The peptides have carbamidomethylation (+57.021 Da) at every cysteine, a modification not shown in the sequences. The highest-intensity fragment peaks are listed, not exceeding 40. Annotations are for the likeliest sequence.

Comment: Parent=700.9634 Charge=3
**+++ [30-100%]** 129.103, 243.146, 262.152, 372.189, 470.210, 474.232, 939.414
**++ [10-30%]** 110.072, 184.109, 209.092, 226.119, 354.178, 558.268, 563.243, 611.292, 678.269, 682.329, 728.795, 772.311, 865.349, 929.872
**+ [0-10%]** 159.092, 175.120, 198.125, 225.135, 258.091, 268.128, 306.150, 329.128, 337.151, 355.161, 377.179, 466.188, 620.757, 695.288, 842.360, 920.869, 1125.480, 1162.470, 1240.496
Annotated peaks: 110.072 imm(H); 159.092 imm(W); 175.120 y1; 225.135 b2-H2O; 226.119 b2-NH3; 243.146 b2; 258.091 internal PC; 262.152 y2; 306.150 y5++; 329.128 internal PCA; 354.178 b3-H2O; 355.161 b3-NH3; 372.189 b3; 377.179 y3; 466.188 internal PCAH; 470.210 y8++; 474.232 y4; 558.268 b4; 563.243 y10++; 611.292 y5; 620.757 y11++; 678.269 internal PCAHPN(+0.98); 682.329 y6; 695.288 p-NH3+++; 728.795 y13++; 772.311 y14++; 842.360 y7; 865.349 y15++; 920.869 y16-H2O++; 929.872 y16++; 939.414 y8; 1125.480 y10; 1162.470 b10; 1240.496 y11
Suggested sequence: NKEWSSEDGEPCAHPN(+0.98)SR
ID confidence: 0.99
Next best: none
Theoretical neutral mass: 2099.8603 Da
Precursor error: +3.8 ppm
Intensity explained: 87%
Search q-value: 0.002
Precursor neutral mass: 2099.868 Da
Residues whose order the peaks leave open: N1-K2, S6-E7, G9-E10

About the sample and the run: The sample derives from Homo sapiens. Proteins were digested with trypsin. Fragmentation by HCD; spectra measured on Q Exactive.